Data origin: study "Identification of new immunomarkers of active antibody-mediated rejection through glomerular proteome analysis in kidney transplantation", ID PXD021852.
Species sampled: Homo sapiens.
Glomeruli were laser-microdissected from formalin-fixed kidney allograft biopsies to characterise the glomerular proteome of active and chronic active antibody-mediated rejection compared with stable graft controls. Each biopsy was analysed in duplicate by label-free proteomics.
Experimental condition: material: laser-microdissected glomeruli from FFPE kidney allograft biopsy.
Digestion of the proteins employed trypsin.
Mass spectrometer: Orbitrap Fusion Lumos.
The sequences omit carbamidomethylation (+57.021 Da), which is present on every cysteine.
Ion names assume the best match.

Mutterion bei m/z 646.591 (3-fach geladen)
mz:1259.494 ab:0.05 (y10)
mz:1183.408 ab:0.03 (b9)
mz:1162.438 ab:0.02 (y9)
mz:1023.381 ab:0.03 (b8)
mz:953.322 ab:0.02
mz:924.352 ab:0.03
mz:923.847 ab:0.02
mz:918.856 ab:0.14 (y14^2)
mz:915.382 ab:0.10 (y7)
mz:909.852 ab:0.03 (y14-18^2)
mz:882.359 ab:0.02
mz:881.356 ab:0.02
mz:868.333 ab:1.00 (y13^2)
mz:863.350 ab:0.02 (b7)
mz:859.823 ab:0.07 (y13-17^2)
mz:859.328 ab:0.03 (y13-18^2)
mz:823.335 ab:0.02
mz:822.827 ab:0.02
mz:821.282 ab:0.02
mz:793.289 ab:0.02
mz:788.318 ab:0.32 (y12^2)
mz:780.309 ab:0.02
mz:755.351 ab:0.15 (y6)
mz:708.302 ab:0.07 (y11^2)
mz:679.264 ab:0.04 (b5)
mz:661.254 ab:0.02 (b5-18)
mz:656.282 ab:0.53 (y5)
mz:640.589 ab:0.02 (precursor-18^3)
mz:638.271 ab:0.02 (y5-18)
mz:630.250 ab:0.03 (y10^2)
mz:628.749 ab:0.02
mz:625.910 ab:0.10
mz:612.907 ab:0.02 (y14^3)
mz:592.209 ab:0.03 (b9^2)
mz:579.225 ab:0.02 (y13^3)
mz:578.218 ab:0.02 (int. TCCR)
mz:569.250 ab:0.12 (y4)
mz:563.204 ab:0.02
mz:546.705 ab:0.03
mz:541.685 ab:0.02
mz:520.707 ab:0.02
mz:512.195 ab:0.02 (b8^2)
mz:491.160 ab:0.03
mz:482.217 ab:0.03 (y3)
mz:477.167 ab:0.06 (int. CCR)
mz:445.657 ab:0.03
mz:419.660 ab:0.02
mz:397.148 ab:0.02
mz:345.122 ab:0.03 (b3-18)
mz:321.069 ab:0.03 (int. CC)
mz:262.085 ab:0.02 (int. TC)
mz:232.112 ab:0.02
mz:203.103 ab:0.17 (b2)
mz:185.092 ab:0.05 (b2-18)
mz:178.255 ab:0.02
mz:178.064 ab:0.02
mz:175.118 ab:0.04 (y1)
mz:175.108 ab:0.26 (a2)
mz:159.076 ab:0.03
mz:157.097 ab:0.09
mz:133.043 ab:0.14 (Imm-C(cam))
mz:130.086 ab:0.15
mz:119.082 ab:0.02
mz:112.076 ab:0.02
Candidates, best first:
1. TTCCRPSCCVSSCFR | 99%
Chemical formula: C73H120N26O26S5 | Theoretical neutral mass: 1936.7471 Da | Explained intensity: 81% | Cleavages seen: 13 of 14 | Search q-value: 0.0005 | Protein match: Keratin-associated protein 4-2 (KRTAP4-2, Q9BYR5) | Position in protein: 73-87 | Species: Homo sapiens | Measured neutral mass: 1936.751 Da | Residues whose order the peaks leave open: C13-F14